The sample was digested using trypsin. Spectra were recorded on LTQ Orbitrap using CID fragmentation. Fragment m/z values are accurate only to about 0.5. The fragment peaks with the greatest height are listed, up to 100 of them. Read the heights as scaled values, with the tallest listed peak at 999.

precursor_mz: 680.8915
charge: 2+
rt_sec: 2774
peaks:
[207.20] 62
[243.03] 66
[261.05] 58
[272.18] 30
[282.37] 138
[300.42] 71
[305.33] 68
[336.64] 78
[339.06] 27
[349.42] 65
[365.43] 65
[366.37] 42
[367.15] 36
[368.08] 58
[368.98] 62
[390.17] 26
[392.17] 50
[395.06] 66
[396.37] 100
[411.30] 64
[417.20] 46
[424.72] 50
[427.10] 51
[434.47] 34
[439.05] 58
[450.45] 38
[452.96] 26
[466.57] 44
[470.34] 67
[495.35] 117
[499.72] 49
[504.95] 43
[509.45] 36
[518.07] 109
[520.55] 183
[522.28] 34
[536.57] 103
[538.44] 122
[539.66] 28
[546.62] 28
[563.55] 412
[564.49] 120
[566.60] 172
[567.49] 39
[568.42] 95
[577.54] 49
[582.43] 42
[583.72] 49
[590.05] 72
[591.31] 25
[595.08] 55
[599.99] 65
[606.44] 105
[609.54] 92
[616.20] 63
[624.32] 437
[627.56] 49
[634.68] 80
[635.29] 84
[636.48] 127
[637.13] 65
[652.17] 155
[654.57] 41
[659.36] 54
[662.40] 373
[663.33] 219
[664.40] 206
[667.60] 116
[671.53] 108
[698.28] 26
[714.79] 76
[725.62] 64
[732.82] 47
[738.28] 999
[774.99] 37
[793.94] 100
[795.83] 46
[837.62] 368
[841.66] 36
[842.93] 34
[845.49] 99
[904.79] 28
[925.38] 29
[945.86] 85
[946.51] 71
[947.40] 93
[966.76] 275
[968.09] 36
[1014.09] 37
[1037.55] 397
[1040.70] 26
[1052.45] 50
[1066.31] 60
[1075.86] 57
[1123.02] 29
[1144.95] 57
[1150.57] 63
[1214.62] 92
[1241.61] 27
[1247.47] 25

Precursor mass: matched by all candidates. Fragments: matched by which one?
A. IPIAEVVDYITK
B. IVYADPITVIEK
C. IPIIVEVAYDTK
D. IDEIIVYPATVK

A; IPIAEVVDYITK. Ion types: b and y; matched: 9 for A, 4 for B, 6 for C and 5 for D.

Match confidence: secure, 98%
Identified fragments:
624.32  y11^2
738.28  y6
837.62  y7
966.76  y8
1037.55  y9
1214.62  b11